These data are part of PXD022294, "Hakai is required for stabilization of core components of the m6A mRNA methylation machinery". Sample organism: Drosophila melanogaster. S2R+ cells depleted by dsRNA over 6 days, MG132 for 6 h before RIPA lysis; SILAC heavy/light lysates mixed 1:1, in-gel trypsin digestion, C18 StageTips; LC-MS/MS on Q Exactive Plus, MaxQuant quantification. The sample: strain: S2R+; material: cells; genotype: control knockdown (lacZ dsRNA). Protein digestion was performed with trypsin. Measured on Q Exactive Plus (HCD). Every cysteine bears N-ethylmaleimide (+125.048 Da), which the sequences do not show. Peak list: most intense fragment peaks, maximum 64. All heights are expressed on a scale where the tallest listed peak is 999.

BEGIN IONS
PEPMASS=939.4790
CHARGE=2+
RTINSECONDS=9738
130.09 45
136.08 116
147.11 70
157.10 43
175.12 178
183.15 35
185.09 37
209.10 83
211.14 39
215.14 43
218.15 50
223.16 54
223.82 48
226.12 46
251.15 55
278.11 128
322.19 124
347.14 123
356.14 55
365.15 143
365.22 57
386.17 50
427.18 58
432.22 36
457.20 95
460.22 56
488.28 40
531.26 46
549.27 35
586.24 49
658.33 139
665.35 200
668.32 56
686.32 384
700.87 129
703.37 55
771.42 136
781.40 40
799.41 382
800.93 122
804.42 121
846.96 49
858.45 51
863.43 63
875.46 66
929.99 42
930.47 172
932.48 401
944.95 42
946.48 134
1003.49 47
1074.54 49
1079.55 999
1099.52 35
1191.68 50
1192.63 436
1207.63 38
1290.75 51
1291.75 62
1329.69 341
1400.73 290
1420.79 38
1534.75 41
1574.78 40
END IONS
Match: YNSIAHIFGATTNALER
Confidence: 0.99
Other possibilities: none
Modified residues: none; Intensity explained: 81%; Protein: DNA polymerase alpha catalytic subunit (PolA1, P26019); Protein's organism: Drosophila melanogaster; Observed mass: 1876.943 Da
Explained peaks: Y immonium (136.08), y1 (175.12), int. AH (209.10), int. HI-CO (223.16), int. HI (251.15), b2 (278.11), int. IAH (322.19), b3-H2O (347.14), b3 (365.15), b4-H2O (460.22), y4 (488.28), b5-H2O (531.26), b5 (549.27), a6 (658.33), y12++ (665.35), b6-H2O (668.32), b6 (686.32), y13++ (700.87), y6 (703.37), a7 (771.42), b7-H2O (781.40), b7 (799.41), y15++ (800.93), y7 (804.42), y8 (875.46), precursor-H2O++ (930.47), y9 (932.48), b8 (946.48), b9 (1003.49), b10 (1074.54), y10 (1079.55), y11 (1192.63), y12 (1329.69), y13 (1400.73), b15 (1574.78)